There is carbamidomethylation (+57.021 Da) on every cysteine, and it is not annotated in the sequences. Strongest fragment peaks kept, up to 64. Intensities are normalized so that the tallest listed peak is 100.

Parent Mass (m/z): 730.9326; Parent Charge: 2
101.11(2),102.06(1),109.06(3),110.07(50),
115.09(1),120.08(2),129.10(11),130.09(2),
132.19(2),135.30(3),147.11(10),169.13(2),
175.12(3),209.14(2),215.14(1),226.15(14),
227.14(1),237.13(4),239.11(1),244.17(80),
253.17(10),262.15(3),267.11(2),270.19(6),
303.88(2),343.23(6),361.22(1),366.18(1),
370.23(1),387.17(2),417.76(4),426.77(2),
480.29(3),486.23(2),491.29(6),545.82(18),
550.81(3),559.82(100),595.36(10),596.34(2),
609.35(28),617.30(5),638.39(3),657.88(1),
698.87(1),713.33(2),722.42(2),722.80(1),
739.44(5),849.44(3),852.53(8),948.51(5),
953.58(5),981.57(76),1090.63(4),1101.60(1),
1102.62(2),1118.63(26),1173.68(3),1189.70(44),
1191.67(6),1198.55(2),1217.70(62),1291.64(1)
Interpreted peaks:
147.11: y1
244.17: y2
343.23: y3
480.29: y4
722.42: y6
1191.67: y11
596.34: y11^2
270.19: b2
638.39: b6
739.44: b7
370.23: b7^2
852.53: b8
426.77: b8^2
981.57: b9
491.29: b9^2
1118.63: b10
559.82: b10^2
1217.70: b11
609.35: b11^2
657.88: b12^2
129.10: y1-H2O
130.09: y1-NH3
226.15: y2-H2O
227.14: y2-NH3
253.17: b2-NH3
361.22: b7-H2O^2
417.76: b8-H2O^2
1101.60: b10-NH3
550.81: b10-H2O^2
953.58: a9
1090.63: a10
1189.70: a11
209.14: internal HV-CO
215.14: internal TL
237.13: internal HV
239.11: internal EH-CO
267.11: internal EH
366.18: internal EHV
101.11: Imm-K
102.06: Imm-E
110.07: Imm-H
Sequences that fit:
1. IRPTAVTLEHVPK, 0.95
Precursor mass error: -0.3 ppm; Bonds covered: 8 of 12; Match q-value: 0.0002; Neutral mass: 1459.851 Da; Stretches of unproven order: I1-R2, P3-V6

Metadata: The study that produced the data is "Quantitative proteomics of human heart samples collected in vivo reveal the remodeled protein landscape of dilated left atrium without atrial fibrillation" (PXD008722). The sample is from Homo sapiens. Sample conditions: material: right atrium biopsy; clinical group: mitral valve regurgitation; fraction: 8. Digestion protease: trypsin. Instrument: Q Exactive; fragmentation: HCD.